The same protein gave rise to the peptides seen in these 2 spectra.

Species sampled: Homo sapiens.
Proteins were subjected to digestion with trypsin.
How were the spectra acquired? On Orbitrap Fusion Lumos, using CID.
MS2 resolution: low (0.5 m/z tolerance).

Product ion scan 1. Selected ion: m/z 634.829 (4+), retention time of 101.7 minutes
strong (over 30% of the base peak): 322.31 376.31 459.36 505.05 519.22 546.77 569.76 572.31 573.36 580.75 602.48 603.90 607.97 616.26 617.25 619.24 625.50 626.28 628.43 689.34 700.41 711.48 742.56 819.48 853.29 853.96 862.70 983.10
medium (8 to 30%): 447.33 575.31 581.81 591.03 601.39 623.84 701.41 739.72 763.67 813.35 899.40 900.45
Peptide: (tmt)-C(cam)ELGPLHQQESQSLQLHFR
Estimated probability: 0.99
Interpreted peaks: 322.31 is y2 | 459.36 is y3 | 519.22 is b2 | 546.77 is y13^3+ | 572.31 is y4 | 573.36 is y4 isotope | 689.34 is b4 | 700.41 is y5 | 701.41 is y5 isotope | 711.48 is b10^2+ | 813.35 is y6 | 862.70 is b13^2+ | 899.40 is b6 | 900.45 is y7 | 983.10 is b15^2+

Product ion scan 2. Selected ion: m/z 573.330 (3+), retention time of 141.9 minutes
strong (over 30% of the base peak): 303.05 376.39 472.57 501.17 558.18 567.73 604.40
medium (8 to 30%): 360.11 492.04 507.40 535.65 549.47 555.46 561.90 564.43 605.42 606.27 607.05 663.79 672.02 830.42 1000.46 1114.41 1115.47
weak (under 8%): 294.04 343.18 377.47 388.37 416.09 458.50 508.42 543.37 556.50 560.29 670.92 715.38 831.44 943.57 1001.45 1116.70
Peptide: (tmt)-LLVC(cam)DLGNPMK(tmt)
Estimated probability: 0.99
Interpreted peaks: 303.05 is y3^2+ | 343.18 is b1 | 360.11 is y4^2+ | 376.39 is y1 | 377.47 is y1 isotope | 388.37 is y5^2+ | 416.09 is b5^2+ | 472.57 is b6^2+ | 492.04 is b7-18^2+ | 501.17 is b7^2+ | 507.40 is y2 | 508.42 is y2 isotope | 555.46 is b3 | 556.50 is b3 isotope | 558.18 is b8^2+ | 567.73 is precursor-18^3+ | 604.40 is y3 | 605.42 is y3 isotope | 672.02 is b10^2+ | 715.38 is b4 | 830.42 is b5 | 831.44 is b5 isotope | 943.57 is b6 | 1000.46 is b7 | 1001.45 is b7 isotope | 1114.41 is b8 | 1115.47 is b8 isotope

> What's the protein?
Integrin alpha-5 (ITGA5, P08648).

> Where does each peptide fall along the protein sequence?
LLVCDLGNPMK (728-738), CELGPLHQQESQSLQLHFR (921-939).

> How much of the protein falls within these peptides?
3% of the sequence (30 out of 1049 residues).